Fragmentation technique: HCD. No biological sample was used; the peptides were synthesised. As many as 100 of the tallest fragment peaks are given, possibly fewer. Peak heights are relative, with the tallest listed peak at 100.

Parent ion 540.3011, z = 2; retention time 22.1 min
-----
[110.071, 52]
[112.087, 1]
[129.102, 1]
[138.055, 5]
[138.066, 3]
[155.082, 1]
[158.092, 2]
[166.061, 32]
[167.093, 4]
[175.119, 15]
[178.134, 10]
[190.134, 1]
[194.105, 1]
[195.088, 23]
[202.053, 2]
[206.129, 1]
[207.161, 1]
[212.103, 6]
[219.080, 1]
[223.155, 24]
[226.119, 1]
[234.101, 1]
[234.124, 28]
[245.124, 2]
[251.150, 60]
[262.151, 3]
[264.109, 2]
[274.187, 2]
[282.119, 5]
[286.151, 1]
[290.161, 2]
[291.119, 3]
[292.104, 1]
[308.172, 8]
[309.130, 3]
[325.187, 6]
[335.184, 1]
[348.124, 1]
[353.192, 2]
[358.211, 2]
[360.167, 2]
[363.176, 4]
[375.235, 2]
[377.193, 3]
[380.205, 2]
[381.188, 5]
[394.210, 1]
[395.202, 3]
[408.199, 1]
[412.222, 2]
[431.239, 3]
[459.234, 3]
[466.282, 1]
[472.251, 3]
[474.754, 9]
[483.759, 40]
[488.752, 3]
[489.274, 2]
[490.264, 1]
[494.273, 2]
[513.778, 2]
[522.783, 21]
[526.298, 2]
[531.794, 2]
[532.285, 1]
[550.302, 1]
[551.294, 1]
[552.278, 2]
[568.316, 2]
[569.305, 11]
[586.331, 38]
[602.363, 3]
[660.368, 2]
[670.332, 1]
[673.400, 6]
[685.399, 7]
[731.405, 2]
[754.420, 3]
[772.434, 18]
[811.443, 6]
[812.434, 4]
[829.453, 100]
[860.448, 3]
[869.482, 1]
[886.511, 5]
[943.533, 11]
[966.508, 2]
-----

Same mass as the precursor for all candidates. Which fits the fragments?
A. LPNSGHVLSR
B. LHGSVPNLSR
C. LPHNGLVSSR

B, which is LHGSVPNLSR. The b and y ions that match come to 8 for A, 14 for B and 5 for C.

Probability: 99%
Fragment matches: y8 829.453, b2 251.150, imm(H) 110.071, y9(2+) 483.759, y5 586.331, a2 223.155, y7 772.434, y1 175.119, y5-NH3 569.305, y9-H2O(2+) 474.754, b3 308.172, y6 685.399, PNL internal 325.187, PN internal 212.103, y8-H2O 811.443, HGSV internal 381.188, HGS internal 282.119, y8-NH3 812.434, b4 395.202, b4-H2O 377.193, y7-H2O 754.420, y2 262.151, y4-NH3 472.251, y2-NH3 245.124, y1-NH3 158.092, HGS-H2O internal 264.109, y9 966.508, b5 494.273, y4 489.274, y3 375.235, PNLS internal 412.222, y5-H2O 568.316, y3-NH3 358.211, b3-H2O 290.161, imm(R-NH3) 112.087
Probable co-eluting peptide: HGNVASLVQR, charge 2, m/z 540.80; its peaks: b2 195.088, b3 309.130, b4 408.199, y5 602.363, y6 673.400, y8 886.511, y9 943.533